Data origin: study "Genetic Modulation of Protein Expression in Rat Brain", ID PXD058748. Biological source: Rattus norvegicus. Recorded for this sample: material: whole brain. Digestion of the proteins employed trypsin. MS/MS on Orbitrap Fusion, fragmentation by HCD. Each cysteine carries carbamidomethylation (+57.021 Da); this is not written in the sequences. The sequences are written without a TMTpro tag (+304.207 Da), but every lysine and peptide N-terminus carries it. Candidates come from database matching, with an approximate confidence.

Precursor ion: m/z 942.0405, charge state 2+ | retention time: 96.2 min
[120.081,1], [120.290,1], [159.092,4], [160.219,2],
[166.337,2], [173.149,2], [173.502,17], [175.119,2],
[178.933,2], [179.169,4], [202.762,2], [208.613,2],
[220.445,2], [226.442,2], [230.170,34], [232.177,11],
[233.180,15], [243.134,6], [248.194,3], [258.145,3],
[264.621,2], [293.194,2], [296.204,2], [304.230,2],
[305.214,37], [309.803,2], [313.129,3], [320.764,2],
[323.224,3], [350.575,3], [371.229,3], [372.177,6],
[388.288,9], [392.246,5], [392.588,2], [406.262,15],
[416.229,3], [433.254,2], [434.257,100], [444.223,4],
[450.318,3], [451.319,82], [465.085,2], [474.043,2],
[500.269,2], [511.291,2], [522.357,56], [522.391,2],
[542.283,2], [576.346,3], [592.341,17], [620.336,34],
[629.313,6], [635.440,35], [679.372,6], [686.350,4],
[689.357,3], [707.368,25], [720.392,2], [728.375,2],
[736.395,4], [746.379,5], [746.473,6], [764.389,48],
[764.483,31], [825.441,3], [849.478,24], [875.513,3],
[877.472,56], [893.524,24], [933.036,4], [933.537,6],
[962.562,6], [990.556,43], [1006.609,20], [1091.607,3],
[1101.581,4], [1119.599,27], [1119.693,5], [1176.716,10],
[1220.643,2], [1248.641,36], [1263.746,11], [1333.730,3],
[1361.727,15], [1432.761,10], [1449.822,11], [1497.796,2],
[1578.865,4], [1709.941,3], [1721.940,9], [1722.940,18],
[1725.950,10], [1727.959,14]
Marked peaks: 159.09 immonium W, 243.13 int. LE, 258.15 int. SGL, 305.21 cleaved tag, 371.23 int. SGLL, 372.18 int. LEE, 406.26 a(1), 434.26 b(1), 444.22 int. WSGL, 451.32 y(1), 522.36 y(2), 592.34 a(2), 620.34 b(2), 635.44 y(3), 679.37 a(3), 689.36 b(3)-H2O, 707.37 b(3), 736.40 a(4), 746.38 b(4)-H2O, 746.47 y(4)-H2O, 764.39 b(4), 764.48 y(4), 849.48 a(5), 875.51 y(5)-H2O, 877.47 b(5), 893.52 y(5), 933.04 prec-H2O++, 933.54 prec-H2O++ M+1, 962.56 a(6), 990.56 b(6), 1006.61 y(6), 1091.61 a(7), 1101.58 b(7)-H2O, 1119.60 b(7), 1119.69 y(7), 1176.72 y(8), 1220.64 a(8), 1248.64 b(8), 1263.75 y(9), 1333.73 a(9), 1361.73 b(9), 1432.76 b(10), 1449.82 y(10)
Rank 1: EWSGLLEELAK (high, 99%)
Formula: C74[13C]14H141N15[15N]4O25
Precursor mass error: -1.7 ppm
Intensity explained: 78%
Bonds covered: 10 of 10
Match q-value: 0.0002
Stretches of unproven order: none